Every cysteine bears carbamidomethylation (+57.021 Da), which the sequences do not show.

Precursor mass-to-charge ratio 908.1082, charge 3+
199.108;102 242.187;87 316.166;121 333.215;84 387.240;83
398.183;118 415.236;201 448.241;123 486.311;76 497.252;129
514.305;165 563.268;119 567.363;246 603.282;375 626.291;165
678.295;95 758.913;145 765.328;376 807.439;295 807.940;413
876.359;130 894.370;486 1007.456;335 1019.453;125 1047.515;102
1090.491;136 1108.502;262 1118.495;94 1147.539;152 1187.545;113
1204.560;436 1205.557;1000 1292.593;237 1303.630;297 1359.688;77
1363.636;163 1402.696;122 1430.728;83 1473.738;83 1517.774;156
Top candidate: VLKPGGWVETYEASPTIESDDDSVK
Conf.: 90%
PTMs: none
Theoretical neutral mass: 2721.3021 Da
Mass error: +0.2 ppm
Observed mass: 2721.303 Da
Peak identities:
mz,ion
1205.56,y11
894.37,y8
765.33,y7
603.28,y11++
1007.46,y9
1108.50,y10
1292.59,y12
626.29,int(PGGWVE)
1363.64,y13
1517.77,b14
1090.49,y10-H2O
876.36,y8-H2O
497.25,int(PGGWV)
448.24,y4
563.27,y5
398.18,int(PGGW)
1187.55,y11-H2O
199.11,int(PT)
678.30,y6
242.19,int(LK)
333.22,y3
1430.73,b13
1359.69,b12
Probable second peptide in the scan: VPFAVVGANNEITSADGR, 2+, precursor 908.96. Ions: b4 415.24, b5 514.31, y11 1147.54, y12 1204.56, y13 1303.63, y14 1402.70, y15 1473.74

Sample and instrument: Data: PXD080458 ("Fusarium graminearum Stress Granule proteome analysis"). The sample under study is from Fusarium graminearum. The study characterises heat shock-induced stress granule-like structures in the wheat pathogen Fusarium graminearum, using purification followed by RNA-seq and proteomics. Proteins in the stress granule-enriched fraction were compared with whole-cell lysate under heat shock to find putative stress granule components, such as the mRNA export factor FgYra1. Recorded for this sample: extract: stress granule-enriched fraction. The peptides result from digestion with trypsin. The mass spectrometer used for acquisition was Q Exactive.